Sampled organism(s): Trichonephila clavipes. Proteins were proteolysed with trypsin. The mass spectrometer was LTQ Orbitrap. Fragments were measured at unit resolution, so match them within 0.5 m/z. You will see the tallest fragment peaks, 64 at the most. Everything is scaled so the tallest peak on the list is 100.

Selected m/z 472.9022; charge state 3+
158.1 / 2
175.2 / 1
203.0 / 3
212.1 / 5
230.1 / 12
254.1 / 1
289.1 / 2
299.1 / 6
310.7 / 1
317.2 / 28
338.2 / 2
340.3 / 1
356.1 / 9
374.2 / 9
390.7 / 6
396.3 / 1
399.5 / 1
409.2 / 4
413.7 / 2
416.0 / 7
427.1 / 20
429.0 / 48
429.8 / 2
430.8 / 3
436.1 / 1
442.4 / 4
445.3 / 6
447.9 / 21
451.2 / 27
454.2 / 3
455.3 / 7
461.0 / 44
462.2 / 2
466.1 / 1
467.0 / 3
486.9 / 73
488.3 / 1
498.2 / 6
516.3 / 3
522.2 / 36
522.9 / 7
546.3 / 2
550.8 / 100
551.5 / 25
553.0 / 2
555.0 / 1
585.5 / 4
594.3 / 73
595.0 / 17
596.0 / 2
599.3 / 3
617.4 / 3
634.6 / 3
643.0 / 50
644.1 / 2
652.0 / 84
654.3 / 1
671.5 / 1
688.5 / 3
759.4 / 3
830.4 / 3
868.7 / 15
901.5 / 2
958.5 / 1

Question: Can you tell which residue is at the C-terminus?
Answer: That is arginine (R).

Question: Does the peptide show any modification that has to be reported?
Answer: The answer is no.

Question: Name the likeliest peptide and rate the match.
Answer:
#1 GGDSGAAAAAAAADGKR (prob. 0.99)

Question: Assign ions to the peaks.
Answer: 617.4 -> y6, 688.5 -> y7, 759.4 -> y8, 830.4 -> y9, 416.0 -> y9^2+, 901.5 -> y10, 451.2 -> y10^2+, 486.9 -> y11^2+, 522.2 -> y12^2+, 550.8 -> y13^2+, 594.3 -> y14^2+, 652.0 -> y15^2+, 230.1 -> b3, 317.2 -> b4, 374.2 -> b5, 445.3 -> b6, 516.3 -> b7, 158.1 -> y1-17, 599.3 -> y6-18, 643.0 -> y15-18^2+, 212.1 -> b3-18, 299.1 -> b4-18, 498.2 -> b7-18, 356.1 -> b5-18 or b10-18^2+, 427.1 -> b6-18 or b12-18^2+, 467.0 -> precursor-18^3+